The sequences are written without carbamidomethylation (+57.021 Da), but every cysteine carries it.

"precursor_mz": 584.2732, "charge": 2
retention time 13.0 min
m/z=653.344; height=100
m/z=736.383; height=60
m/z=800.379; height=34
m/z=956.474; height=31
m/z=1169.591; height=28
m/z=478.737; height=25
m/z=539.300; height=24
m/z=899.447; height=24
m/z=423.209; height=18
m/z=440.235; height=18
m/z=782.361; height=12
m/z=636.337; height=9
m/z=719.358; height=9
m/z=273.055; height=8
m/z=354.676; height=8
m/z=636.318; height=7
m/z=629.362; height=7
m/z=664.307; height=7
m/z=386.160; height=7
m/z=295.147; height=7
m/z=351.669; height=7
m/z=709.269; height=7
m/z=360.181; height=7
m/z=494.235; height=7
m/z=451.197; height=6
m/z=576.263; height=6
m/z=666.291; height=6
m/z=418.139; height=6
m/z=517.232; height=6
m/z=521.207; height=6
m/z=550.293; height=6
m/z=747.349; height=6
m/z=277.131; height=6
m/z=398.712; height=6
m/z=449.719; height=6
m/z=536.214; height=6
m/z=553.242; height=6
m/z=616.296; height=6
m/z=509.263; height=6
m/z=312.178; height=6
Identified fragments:
m/z 295.15: y2-NH3
m/z 312.18: y2
m/z 423.21: y3-NH3
m/z 440.24: y3
m/z 451.20: b4-CH4SO
m/z 539.30: y4
m/z 636.32: y5-NH3
m/z 653.34: y5
m/z 664.31: b6-CH4SO
m/z 736.38: y6-CH4SO
m/z 800.38: y6
m/z 899.45: y7-CH4SO
Match: FGYM[Oxidation]NVQHR
Estimated probability: 99%
Monoisotopic mass: 1166.5291 Da | Explained intensity: 55% | Bond coverage: 5 of 8 | Neutral mass: 1166.532 Da | Order not shown by the fragments: F1-Y3, H8-R9

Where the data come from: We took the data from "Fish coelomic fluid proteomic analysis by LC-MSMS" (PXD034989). The digest was prepared with trypsin. The spectra were recorded on timsTOF Pro.